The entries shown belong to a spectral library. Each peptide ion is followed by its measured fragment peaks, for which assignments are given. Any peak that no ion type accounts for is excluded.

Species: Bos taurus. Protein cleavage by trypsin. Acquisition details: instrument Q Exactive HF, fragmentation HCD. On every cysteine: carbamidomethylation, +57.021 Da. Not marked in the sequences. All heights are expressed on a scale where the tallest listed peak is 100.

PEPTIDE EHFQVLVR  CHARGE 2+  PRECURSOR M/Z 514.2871
158.0921,9 [y1-17]
175.1188,76 [y1]
249.0979,73 [b2-18]
267.1093,46 [b2]
274.1868,11 [y2]
387.2704,17 [y3]
396.1657,17 [b3-18]
414.1754,14 [b3]
449.7636,11 [y7^2+]
486.3397,24 [y4]
505.2843,11 [p-18^2+]
614.3973,49 [y5]
761.4664,100 [y6]
Reliability: firm

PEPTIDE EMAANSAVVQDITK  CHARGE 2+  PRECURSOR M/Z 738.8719
147.1126,36 [y1]
202.0806,33 [internal NS]
233.0957,65 [a2]
243.0803,38 [b2-18]
248.1610,31 [y2]
261.0901,63 [b2]
304.1338,54 [a3]
314.1168,100 [b3-18]
332.1269,45 [b3]
385.1496,26 [b4-18]
604.3292,55 [y5]
703.3965,88 [y6]
802.4638,72 [y7]
960.5292,53 [y9]
1074.5786,63 [y10]
1145.6089,28 [y11]
Reliability: firm

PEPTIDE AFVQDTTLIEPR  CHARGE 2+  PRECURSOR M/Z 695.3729
175.1186,33 [y1]
191.1176,66 [a2]
219.1132,100 [b2]
228.1362,22 [internal VQ]
255.1456,23 [y2-17]
272.1721,90 [y2]
514.3002,23 [y4]
728.4417,26 [y6]
944.4954,55 [y8]
1072.5627,45 [y9]
Reliability: firm

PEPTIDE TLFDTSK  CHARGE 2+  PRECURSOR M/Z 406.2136
147.1128,49 [y1]
187.1439,100 [a2]
197.1277,15 [b2-18]
215.1385,14 [b2]
234.1441,12 [y2]
304.1120,22 [internal DTS]
335.1924,17 [y3]
579.2832,8 [y5-18]
597.2855,50 [y5]
710.3613,6 [y6]
Reliability: good